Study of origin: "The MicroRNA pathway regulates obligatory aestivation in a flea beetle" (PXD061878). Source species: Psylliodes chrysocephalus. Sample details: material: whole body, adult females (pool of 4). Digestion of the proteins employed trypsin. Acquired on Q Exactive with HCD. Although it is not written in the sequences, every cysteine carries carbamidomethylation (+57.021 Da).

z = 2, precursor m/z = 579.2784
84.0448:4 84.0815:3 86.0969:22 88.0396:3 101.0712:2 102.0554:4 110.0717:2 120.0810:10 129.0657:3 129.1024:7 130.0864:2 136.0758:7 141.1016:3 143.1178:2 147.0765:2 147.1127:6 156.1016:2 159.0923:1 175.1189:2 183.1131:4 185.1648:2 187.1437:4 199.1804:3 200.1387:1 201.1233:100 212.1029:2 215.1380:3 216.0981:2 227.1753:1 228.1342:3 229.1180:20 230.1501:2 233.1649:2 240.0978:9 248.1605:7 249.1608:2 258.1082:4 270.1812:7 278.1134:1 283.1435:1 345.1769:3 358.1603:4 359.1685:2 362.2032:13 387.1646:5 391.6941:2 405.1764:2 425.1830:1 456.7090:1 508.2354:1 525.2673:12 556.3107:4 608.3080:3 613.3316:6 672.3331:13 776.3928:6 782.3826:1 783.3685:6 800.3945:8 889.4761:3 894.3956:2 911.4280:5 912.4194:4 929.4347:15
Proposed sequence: DIEQFYNTK, probability 99%
Modified residues: none
Calculated mass: 1156.5401 Da
Intensity explained: 79%
From protein: Eukaryotic initiation factor 4A (PSYICH_LOCUS13145, A0A9P0GLY0)
Organism: Psylliodes chrysocephalus
Observed mass: 1156.542 Da
Order not fixed by the main ion series: D1-I2
Fragment ions:
mz,ion
84.04,imm. E-H2O
84.08,imm. K-NH3
86.10,imm. L/I
88.04,a1
101.07,imm. Q
102.06,imm. E
120.08,imm. F
129.10,y1-H2O
130.09,y1-NH3
136.08,imm. Y
147.11,y1
201.12,a2
216.10,int(NT)
229.12,b2
230.15,y2-H2O
240.10,int(EQ-H2O)
248.16,y2
258.11,int(EQ)
278.11,int(YN)
345.18,y3-NH3
358.16,b3
362.20,y3
387.16,int(EQF-H2O)
391.69,y6-H2O^2+
405.18,int(EQF)
425.18,int(FYN)
456.71,y7-NH3^2+
508.24,y4-NH3
525.27,y4
672.33,y5
782.38,y6-H2O
783.37,y6-NH3
800.39,y6
911.43,y7-H2O
929.43,y7